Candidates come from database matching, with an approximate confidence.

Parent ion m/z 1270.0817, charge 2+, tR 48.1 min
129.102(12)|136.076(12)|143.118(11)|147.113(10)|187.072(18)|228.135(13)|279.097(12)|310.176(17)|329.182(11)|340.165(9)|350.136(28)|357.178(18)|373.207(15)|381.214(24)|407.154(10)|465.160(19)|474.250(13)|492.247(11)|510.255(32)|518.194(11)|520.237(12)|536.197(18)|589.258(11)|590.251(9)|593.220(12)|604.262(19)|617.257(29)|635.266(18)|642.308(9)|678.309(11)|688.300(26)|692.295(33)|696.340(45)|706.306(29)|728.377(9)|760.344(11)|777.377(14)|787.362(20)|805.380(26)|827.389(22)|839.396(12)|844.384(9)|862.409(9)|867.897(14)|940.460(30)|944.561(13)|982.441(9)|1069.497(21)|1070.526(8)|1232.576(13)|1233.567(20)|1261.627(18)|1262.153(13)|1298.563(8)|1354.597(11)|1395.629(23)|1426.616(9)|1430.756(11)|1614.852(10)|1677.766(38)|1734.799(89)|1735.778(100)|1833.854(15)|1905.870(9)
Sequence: GIGEYDAVGPGQYYELMWEAYK
Reliability: very strong
Not ruled out: none close
PTMs: none
Formula: C118H163N25O36S
Monoisotopic mass: 2538.1413 Da
Error: +3.0 ppm
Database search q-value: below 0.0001
Protein match: TonB-dependent receptor plug (Celly_0671, F0RBA3)
Protein positions: 252-273
Organism: Cellulophaga lytica
Peak annotations:
- y1-H2O+, 129.102
- immonium Y, 136.076
- a2+, 143.118
- y1+, 147.113
- int GE, 187.072
- b3+, 228.135
- int YD, 279.097
- y2+, 310.176
- a4+, 329.182
- int GPGQ, 340.165
- int GEY, 350.136
- b4+, 357.178
- y3+, 381.214
- int GEYD, 465.160
- y4-H2O+, 492.247
- y4+, 510.255
- b5+, 520.237
- b6-H2O+, 617.257
- b6+, 635.266
- a7+, 678.309
- b7-H2O+, 688.300
- y5+, 696.340
- b7+, 706.306
- a8+, 777.377
- b8-H2O+, 787.362
- b8+, 805.380
- y6+, 827.389
- y13++, 839.396
- b9-H2O+, 844.384
- b9+, 862.409
- y14++, 867.897
- y7+, 940.460
- y8+, 1069.497
- y9+, 1232.576
- y10+, 1395.629
- y13+, 1677.766
- y14+, 1734.799
- y15+, 1833.854

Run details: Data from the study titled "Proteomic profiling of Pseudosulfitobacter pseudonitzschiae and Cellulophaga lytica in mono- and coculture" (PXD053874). The study covers Cellulophaga lytica and Pseudosulfitobacter pseudonitzschiae. Sample conditions: material: cells from agar colonies; medium: RMAR agar (1.2% agar). Cleavage enzyme: trypsin. Recorded with HCD fragmentation (instrument: Orbitrap Exploris 480).